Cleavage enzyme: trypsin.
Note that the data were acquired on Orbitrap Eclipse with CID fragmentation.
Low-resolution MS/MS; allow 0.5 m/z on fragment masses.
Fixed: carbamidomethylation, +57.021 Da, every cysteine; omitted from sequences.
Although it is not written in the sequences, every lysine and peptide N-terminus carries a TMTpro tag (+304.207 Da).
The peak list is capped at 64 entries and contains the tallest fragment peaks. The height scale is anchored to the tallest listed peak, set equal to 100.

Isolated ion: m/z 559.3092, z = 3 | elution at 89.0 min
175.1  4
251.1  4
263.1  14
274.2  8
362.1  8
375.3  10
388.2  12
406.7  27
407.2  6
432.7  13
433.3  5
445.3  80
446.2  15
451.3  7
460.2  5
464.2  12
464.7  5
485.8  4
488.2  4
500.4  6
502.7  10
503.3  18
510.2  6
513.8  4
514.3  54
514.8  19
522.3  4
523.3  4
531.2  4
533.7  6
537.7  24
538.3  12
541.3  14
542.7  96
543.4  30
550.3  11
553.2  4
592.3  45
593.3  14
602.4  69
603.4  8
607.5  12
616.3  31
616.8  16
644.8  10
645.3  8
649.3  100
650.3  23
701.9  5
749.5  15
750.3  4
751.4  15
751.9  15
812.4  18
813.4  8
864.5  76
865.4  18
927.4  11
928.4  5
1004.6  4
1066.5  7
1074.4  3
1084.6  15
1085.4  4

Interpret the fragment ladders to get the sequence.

With a charge of 3+, the precursor at m/z 559.3092 amounts to 1674.906 Da as a neutral molecule.

The y ladder begins at 19.018 (water plus a proton) and is read from the C-terminus:
y1 175.1: +156.1 = R
y2 274.2: +99.1 = V
y3 388.2: +114.0 = N
y4 445.3: +57.1 = G
y5 592.3: +147.0 = F
y6 649.3: +57.0 = G
y7 812.4: +163.1 = Y
y8 927.4: +115.0 = D
y9 1074.4: +147.0 = F
The last y ion falls 601.5 short of MH+, which corresponds to possibly C(+57.02) + H, after taking off the terminal +304.21 (order not shown)

With a proton (1.007) as the starting point, the b ladder from the N-terminus reads:
b2 503.3: +502.3 = possibly P + T, or V + V, after taking off the terminal +304.21 (order not shown)
b3 602.4: +99.1 = V
b4 749.5: +147.1 = F
b5 864.5: +115.0 = D
b7 1084.6: +220.1 = possibly G + Y (order not shown)

What the steps support is {502.3}VFDYGFGNVR; they leave the rest open.

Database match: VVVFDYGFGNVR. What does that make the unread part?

[+304.2071]-VV accounts for the 502.3 gap (calc. 502.344).
Whole peptide: calculated 1674.905 Da, measured 1674.906.

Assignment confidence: high
Fragment annotation: 649.3 is y6+, 542.7 is b7++, 445.3 is y4+, 864.5 is b5+, 602.4 is b3+, 514.3 is b6++, 592.3 is y5+, 616.3 is b8++, 406.7 is y7++, 537.7 is y9++, 650.3 is y6+ iso1, 812.4 is y7+, 865.4 is b5+ iso1, 503.3 is b2+, 751.4 is b11++, 1084.6 is b7+, 446.2 is y4+ iso1, 749.5 is b4+, 593.3 is y5+ iso1, 432.7 is b5++, 607.5 is b8-H2O++, 388.2 is y3+, 464.2 is y8++, 927.4 is y8+, 375.3 is b4++, 644.8 is b9++, 813.4 is y7+ iso1, 274.2 is y2+, 603.4 is b3+ iso1, 1066.5 is b7-H2O+, 701.9 is b10++, 928.4 is y8+ iso1, 750.3 is b4+ iso1, 1085.4 is b7+ iso1, 175.1 is y1+, 1074.4 is y9+